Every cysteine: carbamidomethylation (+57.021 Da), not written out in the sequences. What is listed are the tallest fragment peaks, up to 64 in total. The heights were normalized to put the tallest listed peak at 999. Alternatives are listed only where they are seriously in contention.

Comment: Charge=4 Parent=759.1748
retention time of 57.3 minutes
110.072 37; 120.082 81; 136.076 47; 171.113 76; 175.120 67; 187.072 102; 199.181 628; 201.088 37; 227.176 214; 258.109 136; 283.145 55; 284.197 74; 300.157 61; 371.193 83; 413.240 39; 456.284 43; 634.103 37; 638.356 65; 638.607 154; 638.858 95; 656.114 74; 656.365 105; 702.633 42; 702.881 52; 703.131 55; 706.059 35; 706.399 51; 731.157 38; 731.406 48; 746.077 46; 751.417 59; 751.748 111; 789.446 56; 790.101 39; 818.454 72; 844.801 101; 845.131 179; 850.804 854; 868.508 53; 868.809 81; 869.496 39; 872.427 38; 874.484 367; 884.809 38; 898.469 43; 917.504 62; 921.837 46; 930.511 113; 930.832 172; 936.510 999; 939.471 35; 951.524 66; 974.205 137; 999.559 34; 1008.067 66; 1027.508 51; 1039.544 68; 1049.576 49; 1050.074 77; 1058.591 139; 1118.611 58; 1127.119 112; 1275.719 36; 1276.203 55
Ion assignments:
175.120 y1
751.417 y12²⁺
951.524 y16²⁺
1008.067 y17²⁺
1058.591 y18²⁺
706.059 y18³⁺
1127.119 y19²⁺
751.748 y19³⁺
789.446 y20³⁺
818.454 y21³⁺
1275.719 y22²⁺
850.804 y22³⁺
874.484 y23³⁺
917.504 y24³⁺
936.510 y25³⁺
702.633 y25⁴⁺
974.205 y26³⁺
227.176 b2
284.197 b3
413.240 b4
999.559 y17-NH3²⁺
1049.576 y18-H2O²⁺
1050.074 y18-NH3²⁺
1118.611 y19-NH3²⁺
199.181 a2
171.113 int LG
187.072 int GE
201.088 int EA
258.109 int GEA
300.157 int LGE
371.193 int LGEA
110.072 immonium H
120.082 immonium F
702.881 y25⁴⁺ isotope
703.131 y25⁴⁺ 2nd isotope
706.399 y18³⁺ isotope
ID: LLGEAPSLHTLSLAENSLTRLTRHTFR - 99%
Matched intensity: 73%
Organism: Homo sapiens
Residues whose order the peaks leave open: S12-E15, N16-F26

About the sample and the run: organism=Homo sapiens. Proteolysis was carried out with trypsin. Fragmentation was done with HCD.